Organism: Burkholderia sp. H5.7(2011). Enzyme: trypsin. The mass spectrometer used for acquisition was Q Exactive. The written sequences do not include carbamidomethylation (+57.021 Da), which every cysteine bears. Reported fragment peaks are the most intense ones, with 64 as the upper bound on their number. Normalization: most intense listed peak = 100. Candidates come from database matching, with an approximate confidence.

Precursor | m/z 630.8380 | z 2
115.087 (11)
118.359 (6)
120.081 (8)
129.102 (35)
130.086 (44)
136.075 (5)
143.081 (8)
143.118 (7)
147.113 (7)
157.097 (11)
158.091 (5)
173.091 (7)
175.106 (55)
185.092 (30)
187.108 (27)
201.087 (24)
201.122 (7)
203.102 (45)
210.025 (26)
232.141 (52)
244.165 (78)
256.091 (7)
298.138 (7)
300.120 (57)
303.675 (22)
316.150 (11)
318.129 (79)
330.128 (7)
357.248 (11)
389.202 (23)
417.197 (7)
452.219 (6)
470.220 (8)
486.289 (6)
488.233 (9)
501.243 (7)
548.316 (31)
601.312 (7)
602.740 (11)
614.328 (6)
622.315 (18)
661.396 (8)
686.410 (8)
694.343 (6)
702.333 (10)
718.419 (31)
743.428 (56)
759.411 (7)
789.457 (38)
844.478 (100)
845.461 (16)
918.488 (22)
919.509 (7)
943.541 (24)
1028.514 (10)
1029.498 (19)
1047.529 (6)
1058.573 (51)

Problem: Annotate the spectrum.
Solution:
147.11: y1+ +K
244.17: y2+ +P
357.25: y3+ +L
486.29: y4+ +E
686.41: y6+ +SI
743.43: y7+ +G
844.48: y8+ +T
943.54: y9+ +V
1058.57: y10+ +D
203.10: b2+ +TT
318.13: b3+ +D
417.20: b4+ +V
129.10: y1-H2O+
130.09: y1-NH3+
185.09: b2-H2O+
300.12: b3-H2O+
175.11: a2+
389.20: a4+
201.12: internal VT
298.14: internal TDV-H2O
316.15: internal TDV

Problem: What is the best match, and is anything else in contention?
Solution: TTDVTGSIELPK (confidence 0.99)

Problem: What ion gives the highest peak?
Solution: The peak at m/z 844.478 is the ion y8+, which here means the last 8 residues (TGSIELPK), charge 1+.

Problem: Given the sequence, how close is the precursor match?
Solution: The deviation from the calculated m/z of 630.8377 is +0.4 ppm.

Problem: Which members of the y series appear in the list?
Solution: y1, y2, y3, y4, y6, y7, y8, y9 and y10.

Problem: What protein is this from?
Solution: Elongation factor Tu (tuf, P33167, Burkholderia cepacia), residues 337 to 348 (not unique: other genes encoding it, 1).